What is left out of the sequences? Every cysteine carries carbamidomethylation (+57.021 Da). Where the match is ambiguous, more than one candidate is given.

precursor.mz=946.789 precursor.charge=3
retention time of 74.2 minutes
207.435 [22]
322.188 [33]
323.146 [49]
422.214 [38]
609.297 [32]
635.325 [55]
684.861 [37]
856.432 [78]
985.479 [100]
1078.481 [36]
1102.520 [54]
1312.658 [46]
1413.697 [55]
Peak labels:
y2: 322.188
y7: 856.432
y8: 985.479
y11: 1312.658
y12: 1413.697
y19 2+: 1102.520
b3: 323.146
b4: 422.214
b6: 635.325
b10: 1078.481
Leading candidate: ANHVNVPDCAFTVTDLVEGGKYEFR
Match confidence: highly likely
Calculated monoisotopic mass: 2837.3443 Da | Intensity explained: 86% | Bond coverage: 9 of 24 | Protein match: Titin (Ttn, A2ASS6) | Protein positions: 22112-22136 | Taxon: Mus musculus

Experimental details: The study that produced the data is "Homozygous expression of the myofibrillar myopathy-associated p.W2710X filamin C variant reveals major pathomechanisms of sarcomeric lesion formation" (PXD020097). The sample was taken from Mus musculus. Sample conditions: material: soleus muscle fiber sarcoplasm, laser-microdissected; extract: tryptic digest. Proteolytic enzyme: trypsin. MS used: Q Exactive.